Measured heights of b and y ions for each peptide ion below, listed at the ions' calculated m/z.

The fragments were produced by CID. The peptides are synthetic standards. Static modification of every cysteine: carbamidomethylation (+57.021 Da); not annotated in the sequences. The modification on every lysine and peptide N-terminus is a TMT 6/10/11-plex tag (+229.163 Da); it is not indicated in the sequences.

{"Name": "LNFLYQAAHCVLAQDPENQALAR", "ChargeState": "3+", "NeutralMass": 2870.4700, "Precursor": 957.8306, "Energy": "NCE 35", "Mz": [343.254, 359.240, 401.214, 430.277, 457.297, 507.254, 558.336, 571.283, 604.366, 644.356, 663.344, 672.379, 712.878, 717.450, 724.371, 773.906, 792.894, 801.421, 830.448, 861.423, 865.966, 880.513, 896.942, 898.474, 929.995, 932.460, 987.509, 996.489, 1008.572, 1013.501, 1036.035, 1078.021, 1079.609, 1100.557, 1134.563, 1141.560, 1150.646, 1157.578, 1208.097, 1212.597, 1221.607, 1257.126, 1265.119, 1287.705, 1313.668, 1325.681, 1349.186, 1424.749, 1584.780, 1721.839], "rel_int": [8, 1, 2, 2, 8, 1, 4, 2, 5, 19, 3, 6, 5, 9, 34, 44, 8, 5, 64, 12, 50, 7, 12, 100, 63, 12, 94, 5, 7, 28, 4, 2, 11, 10, 4, 22, 35, 14, 2, 38, 6, 11, 5, 7, 14, 26, 14, 8, 9, 4], "ion": ["b1+", "y3+", "y7++", "y4+", "b2+", "y9++", "y5+", "y10++", "b3+", "b9++", "y12++", "y6+", "y13++", "b4+", "b10++", "b11++", "y14++", "y7+", "b12++", "y15++", "b13++", "b5+", "y16++", "y8+", "b14++", "y17++", "b15++", "y18++", "b6+", "y9+", "b16++", "y19++", "b7+", "b17++", "y20++", "y10+", "b8+", "b18++", "y21++", "y11+", "b19++", "b20++", "y22++", "b9+", "b21++", "y12+", "b22++", "y13+", "y14+", "y15+"]}

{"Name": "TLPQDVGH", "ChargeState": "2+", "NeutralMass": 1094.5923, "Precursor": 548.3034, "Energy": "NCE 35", "Mz": [156.077, 213.098, 214.100, 312.167, 331.218, 427.194, 444.302, 541.355, 652.305, 669.413, 765.389, 784.440, 883.509, 940.530], "rel_int": [8, 33, 2, 30, 4, 8, 30, 2, 13, 11, 2, 100, 61, 75], "ion": ["y1+", "y2+", "y4++", "y3+", "b1+", "y4+", "b2+", "b3+", "y6+", "b4+", "y7+", "b5+", "b6+", "b7+"]}

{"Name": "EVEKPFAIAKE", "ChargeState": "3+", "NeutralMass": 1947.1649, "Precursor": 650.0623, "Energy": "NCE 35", "Mz": [359.213, 454.276, 458.281, 472.794, 502.803, 505.318, 521.321, 576.355, 587.324, 594.855, 630.374, 681.431, 686.916, 689.440, 722.434, 745.953, 760.477, 795.487, 901.063, 907.545, 944.582, 1004.598, 1188.703, 1259.740, 1372.824, 1443.861], "rel_int": [25, 2, 28, 100, 3, 23, 9, 60, 44, 37, 96, 61, 59, 41, 19, 19, 30, 56, 3, 6, 9, 55, 2, 3, 2, 2], "ion": ["b1+", "y6++", "b2+", "b4++", "y7++", "y2+", "b5++", "y3+", "b3+", "b6++", "b7++", "y8++", "b8++", "y4+", "b9++", "y9++", "y5+", "y10++", "b10++", "y6+", "b4+", "y7+", "b6+", "b7+", "b8+", "b9+"]}

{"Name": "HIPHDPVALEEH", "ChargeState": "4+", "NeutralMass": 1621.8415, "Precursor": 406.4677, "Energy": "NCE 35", "Mz": [156.077, 264.127, 277.155, 285.119, 299.645, 309.506, 342.529, 366.208, 397.706, 414.162, 415.230, 446.917, 463.756, 480.313, 489.931, 513.290, 527.246, 548.809, 572.275, 598.283, 605.351], "rel_int": [4, 23, 3, 3, 19, 6, 63, 51, 5, 18, 19, 4, 16, 1, 1, 51, 28, 100, 4, 42, 5], "ion": ["y1+", "y4++", "b5+++", "y2+", "y5++", "b6+++", "b7+++", "b8+++", "y7++", "y3+", "b5++", "b10+++", "b6++", "b2+", "b11+++", "b7++", "y4+", "b8++", "y10++", "y5+", "b9++"]}

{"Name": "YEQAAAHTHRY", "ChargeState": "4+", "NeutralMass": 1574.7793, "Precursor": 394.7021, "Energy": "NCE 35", "Mz": [285.812, 309.491, 338.182, 352.177, 357.178, 428.215, 463.733, 522.276, 527.763, 576.289, 650.335, 721.372], "rel_int": [4, 7, 2, 6, 2, 79, 100, 13, 9, 2, 11, 1], "ion": ["y7+++", "y8+++", "y2+", "y9+++", "y5++", "y7++", "y8++", "b2+", "y9++", "y4+", "b3+", "b4+"]}

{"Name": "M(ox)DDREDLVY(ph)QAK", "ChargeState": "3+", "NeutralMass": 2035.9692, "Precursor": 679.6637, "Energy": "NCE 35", "Mz": [376.276, 377.206, 382.184, 446.705, 447.313, 459.238, 492.233, 504.219, 515.780, 560.761, 575.371, 607.260, 610.295, 637.815, 715.866, 731.810, 773.379, 795.839, 818.401, 830.893, 831.358, 892.403, 917.469, 1007.430, 1030.554, 1120.514, 1145.581, 1274.623], "rel_int": [21, 5, 3, 6, 26, 3, 25, 69, 11, 51, 25, 18, 25, 4, 63, 28, 100, 16, 45, 3, 19, 9, 32, 1, 61, 1, 6, 1], "ion": ["y1+", "b1+", "b4++", "b5++", "y2+", "y5++", "b2+", "b6++", "y6++", "b7++", "y3+", "b3+", "b8++", "y8++", "y9++", "b9++", "y10++", "b10++", "y4+", "y11++", "b11++", "b5+", "y5+", "b6+", "y6+", "b7+", "y7+", "y8+"]}

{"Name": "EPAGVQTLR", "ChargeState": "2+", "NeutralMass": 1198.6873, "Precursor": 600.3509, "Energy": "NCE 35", "Mz": [175.119, 288.203, 359.213, 389.251, 421.248, 456.266, 517.309, 527.303, 584.324, 673.399, 683.393, 744.436, 811.451, 841.489, 912.499, 1025.583], "rel_int": [3, 1, 47, 1, 1, 6, 2, 3, 7, 4, 13, 3, 9, 100, 8, 8], "ion": ["y1+", "y2+", "b1+", "y3+", "y8++", "b2+", "y4+", "b3+", "b4+", "y6+", "b5+", "y7+", "b6+", "y8+", "b7+", "b8+"]}

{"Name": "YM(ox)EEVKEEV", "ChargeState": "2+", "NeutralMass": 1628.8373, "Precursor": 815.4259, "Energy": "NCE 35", "Mz": [393.234, 540.269, 627.844, 669.312, 692.365, 733.429, 756.886, 798.354, 832.498, 897.423, 961.540, 1090.583, 1237.618], "rel_int": [18, 5, 20, 12, 53, 54, 100, 15, 24, 9, 23, 13, 10], "ion": ["b1+", "b2+", "b6++", "b3+", "b7++", "y4+", "b8++", "b4+", "y5+", "b5+", "y6+", "y7+", "y8+"]}

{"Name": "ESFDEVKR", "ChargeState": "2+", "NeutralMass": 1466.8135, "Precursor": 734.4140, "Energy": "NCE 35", "Mz": [359.213, 380.748, 438.261, 446.245, 511.795, 532.377, 555.311, 593.313, 631.445, 647.358, 708.340, 760.488, 837.383, 875.515, 936.451, 1022.583, 1109.615, 1293.709], "rel_int": [15, 10, 2, 8, 2, 3, 47, 5, 27, 24, 100, 80, 18, 7, 6, 5, 14, 24], "ion": ["b1+", "y4++", "y5++", "b2+", "y6++", "y2+", "y7++", "b3+", "y3+", "b7++", "b4+", "y4+", "b5+", "y5+", "b6+", "y6+", "y7+", "b7+"]}

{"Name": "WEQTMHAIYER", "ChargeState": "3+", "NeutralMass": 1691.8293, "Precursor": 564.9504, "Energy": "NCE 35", "Mz": [175.119, 304.162, 394.706, 416.250, 460.226, 467.225, 510.750, 521.753, 545.292, 557.271, 574.779, 580.309, 613.813, 639.301, 651.346, 673.351, 695.345, 759.866, 774.398, 788.405, 905.439, 919.445, 1020.493], "rel_int": [7, 3, 58, 6, 7, 23, 5, 48, 21, 12, 2, 55, 21, 2, 100, 16, 10, 28, 37, 52, 60, 7, 2], "ion": ["y1+", "y2+", "y6++", "b1+", "y7++", "y3+", "y8++", "b6++", "b2+", "b7++", "y9++", "y4+", "b8++", "y10++", "y5+", "b3+", "b9++", "b10++", "b4+", "y6+", "b5+", "y7+", "y8+"]}

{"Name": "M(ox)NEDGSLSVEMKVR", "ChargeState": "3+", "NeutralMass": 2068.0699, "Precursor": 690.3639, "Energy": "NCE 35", "Mz": [381.747, 631.445, 725.400, 735.318, 846.943, 891.528, 898.452, 947.986], "rel_int": [100, 33, 67, 67, 100, 33, 33, 67], "ion": ["y4++", "y3+", "y11++", "b4+", "y13++", "y5+", "b12++", "b13++"]}